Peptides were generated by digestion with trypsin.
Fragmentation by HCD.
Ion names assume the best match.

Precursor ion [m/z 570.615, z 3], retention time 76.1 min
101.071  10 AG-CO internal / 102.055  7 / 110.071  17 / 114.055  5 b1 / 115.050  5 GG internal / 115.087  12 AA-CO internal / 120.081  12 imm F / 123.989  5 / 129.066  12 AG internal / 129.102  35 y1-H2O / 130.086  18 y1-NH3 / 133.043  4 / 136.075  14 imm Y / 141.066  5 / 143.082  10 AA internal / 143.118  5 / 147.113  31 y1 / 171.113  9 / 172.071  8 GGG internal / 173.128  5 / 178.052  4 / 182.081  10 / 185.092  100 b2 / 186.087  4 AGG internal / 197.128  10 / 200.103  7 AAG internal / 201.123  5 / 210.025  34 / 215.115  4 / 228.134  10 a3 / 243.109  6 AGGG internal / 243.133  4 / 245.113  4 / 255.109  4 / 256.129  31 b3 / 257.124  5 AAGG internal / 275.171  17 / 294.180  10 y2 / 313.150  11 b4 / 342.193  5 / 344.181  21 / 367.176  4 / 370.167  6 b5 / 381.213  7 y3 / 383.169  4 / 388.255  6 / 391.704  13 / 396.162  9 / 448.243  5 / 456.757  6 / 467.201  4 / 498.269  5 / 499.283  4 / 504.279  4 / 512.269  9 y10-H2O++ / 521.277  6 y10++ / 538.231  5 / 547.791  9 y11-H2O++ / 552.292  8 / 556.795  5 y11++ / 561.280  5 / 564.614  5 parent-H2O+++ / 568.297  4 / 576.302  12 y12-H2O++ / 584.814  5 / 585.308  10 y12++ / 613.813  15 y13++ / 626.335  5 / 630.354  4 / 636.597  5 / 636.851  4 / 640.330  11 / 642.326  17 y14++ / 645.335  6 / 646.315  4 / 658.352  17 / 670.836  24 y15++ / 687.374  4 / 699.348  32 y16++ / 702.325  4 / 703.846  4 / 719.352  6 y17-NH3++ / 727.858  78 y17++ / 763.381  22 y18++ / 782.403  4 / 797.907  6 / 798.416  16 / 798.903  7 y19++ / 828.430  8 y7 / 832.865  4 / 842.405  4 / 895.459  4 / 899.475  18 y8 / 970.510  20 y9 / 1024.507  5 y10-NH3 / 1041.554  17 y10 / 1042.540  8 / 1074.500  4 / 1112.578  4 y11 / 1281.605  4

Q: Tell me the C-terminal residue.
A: Lysine, written K.

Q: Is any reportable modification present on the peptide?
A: Yes, the peptide has acetylation on the N-terminus.

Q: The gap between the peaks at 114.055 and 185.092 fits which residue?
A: The gap equals 71.037 and corresponds to alanine (A), which has a residue mass of 71.037.

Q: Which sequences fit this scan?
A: [Acetyl]-AAAGGGGGGAAAAGRAYSFK
How sure: secure, 99%

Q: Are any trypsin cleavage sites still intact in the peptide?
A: 1 missed: after R15.

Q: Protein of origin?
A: Ras-related protein Rab-21 (RAB21, Q9UL25), residues 2 to 21.

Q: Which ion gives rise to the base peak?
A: Identity of m/z 185.092: b2 - the first 2 residues (AA), charge 1+.